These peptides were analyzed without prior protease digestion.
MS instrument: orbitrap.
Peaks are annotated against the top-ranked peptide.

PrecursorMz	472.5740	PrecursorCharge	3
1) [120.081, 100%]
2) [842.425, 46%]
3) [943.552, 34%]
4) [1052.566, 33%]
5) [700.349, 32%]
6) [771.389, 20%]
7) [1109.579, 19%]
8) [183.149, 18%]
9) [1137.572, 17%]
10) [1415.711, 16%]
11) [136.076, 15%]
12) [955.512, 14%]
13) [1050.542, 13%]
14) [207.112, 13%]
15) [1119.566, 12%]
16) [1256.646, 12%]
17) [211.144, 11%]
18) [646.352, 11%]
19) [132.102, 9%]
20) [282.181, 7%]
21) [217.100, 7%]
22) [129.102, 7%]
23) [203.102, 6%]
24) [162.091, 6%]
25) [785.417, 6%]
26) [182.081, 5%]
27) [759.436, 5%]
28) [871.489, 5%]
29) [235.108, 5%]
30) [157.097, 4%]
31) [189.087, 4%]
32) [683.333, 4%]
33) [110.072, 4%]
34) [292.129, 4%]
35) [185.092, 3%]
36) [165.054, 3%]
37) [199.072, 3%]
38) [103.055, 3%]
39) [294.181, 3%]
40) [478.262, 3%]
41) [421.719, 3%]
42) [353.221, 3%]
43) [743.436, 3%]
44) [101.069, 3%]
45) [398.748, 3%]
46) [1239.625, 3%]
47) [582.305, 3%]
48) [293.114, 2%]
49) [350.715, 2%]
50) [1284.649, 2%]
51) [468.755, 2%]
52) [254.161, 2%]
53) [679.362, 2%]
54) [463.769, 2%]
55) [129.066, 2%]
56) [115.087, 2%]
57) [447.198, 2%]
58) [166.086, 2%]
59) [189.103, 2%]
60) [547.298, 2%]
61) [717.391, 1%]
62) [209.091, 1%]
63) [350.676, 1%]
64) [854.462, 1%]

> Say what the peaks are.
ion	m/z
y1 +Y	182.08
y3 +HQ	447.20
y5 +PR	700.35
y5²⁺	350.68
y6 +A	771.39
y7 +A	842.43
y7²⁺	421.72
y8 +L	955.51
y8²⁺	478.26
y9 +P	1052.57
b2 +FS	235.11
y2-H2O	292.13
y2-NH3	293.11
y5-NH3	683.33
y10-H2O²⁺	582.31
b2-H2O	217.10
a2	207.11
prec	1415.71
int PL-CO	183.15
int PL	211.14
int PR	254.16
int PLA	282.18
int PLAA	353.22
imm Q	101.07
imm H	110.07
imm F	120.08
imm Y	136.08

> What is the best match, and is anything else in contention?
FSEPLAAPRHQY - near certain

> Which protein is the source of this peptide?
Ubiquitin-like modifier-activating enzyme 1 (UBA1, P22314), residues 936 to 947.

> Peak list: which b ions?
b2.

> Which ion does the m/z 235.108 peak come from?
The signal at m/z 235.108 corresponds to b2, namely the first 2 residues (FS), charge 1+.